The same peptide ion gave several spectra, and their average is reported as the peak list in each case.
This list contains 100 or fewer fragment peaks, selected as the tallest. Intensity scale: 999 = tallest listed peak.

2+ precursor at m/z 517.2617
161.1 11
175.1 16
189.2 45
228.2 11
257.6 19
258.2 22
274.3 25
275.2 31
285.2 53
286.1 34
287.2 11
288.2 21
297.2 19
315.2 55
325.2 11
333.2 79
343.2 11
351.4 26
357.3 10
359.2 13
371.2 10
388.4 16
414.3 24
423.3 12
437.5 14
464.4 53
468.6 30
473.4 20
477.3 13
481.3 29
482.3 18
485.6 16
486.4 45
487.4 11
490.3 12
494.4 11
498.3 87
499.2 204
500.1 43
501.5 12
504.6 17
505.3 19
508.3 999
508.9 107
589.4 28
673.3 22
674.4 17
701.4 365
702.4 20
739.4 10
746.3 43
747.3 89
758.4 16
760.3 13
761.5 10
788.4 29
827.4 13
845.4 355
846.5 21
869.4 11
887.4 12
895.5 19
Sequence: STGSPSEAGLK 99%
Modifications: none
Chemical formula: C42H72N12O18
Protein match: Protein bem46 (bem46, P54069)
Taxon: Schizosaccharomyces pombe
Order taken from the database: S1-T2, P5-K11
Labelled peaks:
701.4 → y7
351.4 → y7++
788.4 → y8 +S
845.4 → y9 +G
189.2 → b2 +ST
333.2 → b4 +GS
315.2 → b4-H2O
499.2 → b6-H2O
746.3 → a9
508.3 → prec-H2O++
500.1 → b6-H2O 13C
702.4 → y7 13C
846.5 → y9 13C

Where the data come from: The sample analysed here came from Schizosaccharomyces pombe. The experiment used CID for fragmentation. MS2 resolution: low (0.5 m/z tolerance).